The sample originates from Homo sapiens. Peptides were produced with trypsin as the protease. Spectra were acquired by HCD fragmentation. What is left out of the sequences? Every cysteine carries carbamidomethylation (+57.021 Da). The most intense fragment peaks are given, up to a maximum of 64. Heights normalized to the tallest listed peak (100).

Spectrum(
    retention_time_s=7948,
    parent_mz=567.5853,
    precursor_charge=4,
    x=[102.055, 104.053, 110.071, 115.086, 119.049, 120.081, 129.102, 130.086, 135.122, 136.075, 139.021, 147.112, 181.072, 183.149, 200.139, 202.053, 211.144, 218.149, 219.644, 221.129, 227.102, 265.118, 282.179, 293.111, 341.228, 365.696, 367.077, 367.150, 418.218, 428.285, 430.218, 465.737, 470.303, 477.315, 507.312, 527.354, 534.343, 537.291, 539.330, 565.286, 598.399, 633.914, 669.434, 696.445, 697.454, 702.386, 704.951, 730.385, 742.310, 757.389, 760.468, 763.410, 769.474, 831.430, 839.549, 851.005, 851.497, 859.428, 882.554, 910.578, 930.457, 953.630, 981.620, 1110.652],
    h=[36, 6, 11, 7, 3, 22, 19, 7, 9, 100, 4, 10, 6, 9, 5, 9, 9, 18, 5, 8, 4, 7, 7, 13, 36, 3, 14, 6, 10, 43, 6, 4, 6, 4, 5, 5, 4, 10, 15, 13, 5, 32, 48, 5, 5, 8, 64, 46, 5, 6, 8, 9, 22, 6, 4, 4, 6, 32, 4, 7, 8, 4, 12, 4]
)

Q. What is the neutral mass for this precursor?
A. With 1.00728 as the proton mass, (m/z − 1.00728) × 4 = 2266.312 Da.

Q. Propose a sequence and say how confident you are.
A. RLAPEYEAAATRLKGIVPLAK (prob. 99%)

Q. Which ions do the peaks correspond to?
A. 102.055 [immonium E] | 129.102 [y1-H2O] | 130.086 [y1-NH3] | 136.075 [immonium Y] | 147.112 [y1] | 183.149 [int(PL-CO)] | 200.139 [y2-H2O] | 211.144 [int(PL)] | 218.149 [y2] | 219.644 [b4++] | 227.102 [int(PE)] | 265.118 [int(EY-CO)] | 282.179 [int(LAP)] | 293.111 [int(EY)] | 341.228 [b3] | 365.696 [b6++] | 428.285 [y4] | 430.218 [b7++] | 465.737 [b8++] | 470.303 [y14+++] | 527.354 [y5] | 598.399 [y11++] | 633.914 [y12++] | 669.434 [y13++] | 696.445 [y14-NH3++] | 697.454 [y7] | 702.386 [a6] | 704.951 [y14++] | 730.385 [b6] | 760.468 [y15-H2O++] | 769.474 [y15++] | 831.430 [a7] | 851.005 [y16++] | 859.428 [b7] | 930.457 [b8]